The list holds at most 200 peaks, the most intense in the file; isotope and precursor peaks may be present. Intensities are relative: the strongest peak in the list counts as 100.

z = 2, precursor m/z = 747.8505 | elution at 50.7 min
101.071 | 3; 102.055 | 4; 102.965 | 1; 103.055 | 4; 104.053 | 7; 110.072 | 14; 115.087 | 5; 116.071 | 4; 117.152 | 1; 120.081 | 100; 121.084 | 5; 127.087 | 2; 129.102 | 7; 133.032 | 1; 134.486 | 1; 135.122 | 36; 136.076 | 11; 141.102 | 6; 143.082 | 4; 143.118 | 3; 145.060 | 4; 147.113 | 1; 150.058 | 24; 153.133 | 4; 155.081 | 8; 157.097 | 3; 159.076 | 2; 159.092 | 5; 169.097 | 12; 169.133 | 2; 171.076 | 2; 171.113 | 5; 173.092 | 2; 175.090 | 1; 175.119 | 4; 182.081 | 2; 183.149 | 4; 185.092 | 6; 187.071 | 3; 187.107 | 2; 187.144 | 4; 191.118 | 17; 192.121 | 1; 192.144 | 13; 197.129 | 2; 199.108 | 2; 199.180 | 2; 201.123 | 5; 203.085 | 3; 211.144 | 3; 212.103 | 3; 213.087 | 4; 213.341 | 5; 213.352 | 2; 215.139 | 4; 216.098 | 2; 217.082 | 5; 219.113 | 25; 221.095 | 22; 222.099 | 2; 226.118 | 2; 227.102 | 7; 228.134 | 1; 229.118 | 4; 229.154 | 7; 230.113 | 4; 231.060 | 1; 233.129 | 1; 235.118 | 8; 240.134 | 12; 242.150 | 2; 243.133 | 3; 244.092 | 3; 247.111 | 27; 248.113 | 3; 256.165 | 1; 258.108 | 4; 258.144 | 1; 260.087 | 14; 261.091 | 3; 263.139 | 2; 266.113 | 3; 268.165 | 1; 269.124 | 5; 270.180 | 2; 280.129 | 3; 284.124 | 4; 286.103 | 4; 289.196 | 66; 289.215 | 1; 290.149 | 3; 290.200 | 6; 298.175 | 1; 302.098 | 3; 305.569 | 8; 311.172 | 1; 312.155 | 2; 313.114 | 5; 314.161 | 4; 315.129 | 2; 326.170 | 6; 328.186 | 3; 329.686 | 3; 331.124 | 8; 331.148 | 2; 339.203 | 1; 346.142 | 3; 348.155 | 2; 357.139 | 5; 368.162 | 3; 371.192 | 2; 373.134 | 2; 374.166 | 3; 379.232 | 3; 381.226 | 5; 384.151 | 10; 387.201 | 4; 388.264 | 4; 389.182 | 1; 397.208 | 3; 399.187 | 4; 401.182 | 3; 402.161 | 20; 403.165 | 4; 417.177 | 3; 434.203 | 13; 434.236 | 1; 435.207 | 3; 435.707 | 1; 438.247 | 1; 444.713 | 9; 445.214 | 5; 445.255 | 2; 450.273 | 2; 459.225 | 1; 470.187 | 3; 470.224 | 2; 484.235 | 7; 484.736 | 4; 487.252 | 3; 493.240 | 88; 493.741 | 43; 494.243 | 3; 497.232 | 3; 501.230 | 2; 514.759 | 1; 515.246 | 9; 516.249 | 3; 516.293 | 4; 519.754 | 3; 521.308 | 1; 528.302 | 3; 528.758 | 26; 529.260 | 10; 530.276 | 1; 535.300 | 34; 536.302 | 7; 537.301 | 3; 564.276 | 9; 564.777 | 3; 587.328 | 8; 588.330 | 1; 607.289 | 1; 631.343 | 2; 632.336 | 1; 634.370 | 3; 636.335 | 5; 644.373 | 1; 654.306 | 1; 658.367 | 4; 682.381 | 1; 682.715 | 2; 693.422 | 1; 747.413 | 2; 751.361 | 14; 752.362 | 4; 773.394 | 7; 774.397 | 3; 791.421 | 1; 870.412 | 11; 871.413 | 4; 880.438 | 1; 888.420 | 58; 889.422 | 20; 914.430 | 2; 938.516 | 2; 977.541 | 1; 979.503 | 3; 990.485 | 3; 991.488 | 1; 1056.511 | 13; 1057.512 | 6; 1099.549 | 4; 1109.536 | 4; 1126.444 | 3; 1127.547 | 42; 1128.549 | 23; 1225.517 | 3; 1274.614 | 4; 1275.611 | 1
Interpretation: HPPLAAADDPAAFAM (very likely, 90%)
Modifications: none
Monoisotopic mass: 1493.6973 Da
Precursor error: -7.3 ppm
Explained intensity: 55%
Cleavages seen: 12 of 14
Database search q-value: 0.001
From protein: Cartilage intermediate layer protein 2 (Cilp2, D3Z7H8)
Precursor neutral mass: 1493.686 Da
Cleavage: one end was not made by the enzyme
Order taken from the database: H1-P2, P3-L4
Marked peaks: immonium F (120.08), b10^2+ (493.24), b9 (888.42), b10^2+ isotope (493.74), b12 (1127.55), b11^2+ (528.76), int. AF (219.11), y1 (150.06), b12 isotope (1128.55), y2 (221.10), b9 isotope (889.42), int. AF-CO (191.12), immonium H (110.07), b11 (1056.51), int. PA (169.10), int. PAA (240.13), b9-H2O (870.41), b11^2+ isotope (529.26), b9^2+ (444.71), b12^2+ (564.28), b2 (235.12), b6 (587.33), b8 (773.39), immonium M (104.05), b10-H2O^2+ (484.24), int. PA-CO (141.10), int. DP-CO (185.09), b11 isotope (1057.51), immonium F isotope (121.08), b9^2+ isotope (445.21), int. AA-CO (115.09), int. AAD (258.11), b5 (516.29), b7 (658.37), b13 (1274.61), b9-H2O isotope (871.41), int. AA (143.08), b12-H2O (1109.54), b3-H2O (314.16), b8^2+ (387.20), a12 (1099.55), int. DPA (284.12), b10-H2O^2+ isotope (484.74), int. DP (213.09), int. PL-CO (183.15), b11-H2O^2+ (519.75), b10^2+ 2nd isotope (494.24), b8 isotope (774.40), int. ADD (302.10), int. PL (211.14), b7^2+ (329.69), int. AD (187.07), b12^2+ isotope (564.78), y3 (368.16), y2-H2O (203.09), int. AAF (290.15), int. PPLA (379.23), int. PPLAA (450.27), y2 isotope (222.10), int. AD-CO (159.08), b4 (445.26), int. AADD (373.13), b6 isotope (588.33), y6 (607.29), b13 isotope (1275.61), int. LAA (256.17), int. DD (231.06), int. PPLAAA (521.31), int. AF-CO isotope (192.12)

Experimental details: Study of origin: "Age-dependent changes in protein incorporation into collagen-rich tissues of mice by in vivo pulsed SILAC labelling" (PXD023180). The biological source of the sample is Mus musculus. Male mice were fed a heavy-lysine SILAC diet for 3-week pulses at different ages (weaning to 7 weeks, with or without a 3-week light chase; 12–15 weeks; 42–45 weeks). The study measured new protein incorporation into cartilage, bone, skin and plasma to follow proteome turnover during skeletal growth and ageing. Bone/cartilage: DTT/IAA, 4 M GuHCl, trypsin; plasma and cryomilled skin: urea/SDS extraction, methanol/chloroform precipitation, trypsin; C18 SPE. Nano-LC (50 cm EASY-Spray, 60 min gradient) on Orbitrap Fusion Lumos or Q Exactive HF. Sample details: treatment: pulsed SILAC heavy lysine diet. Proteins were subjected to digestion with trypsin. Fragmentation type: HCD.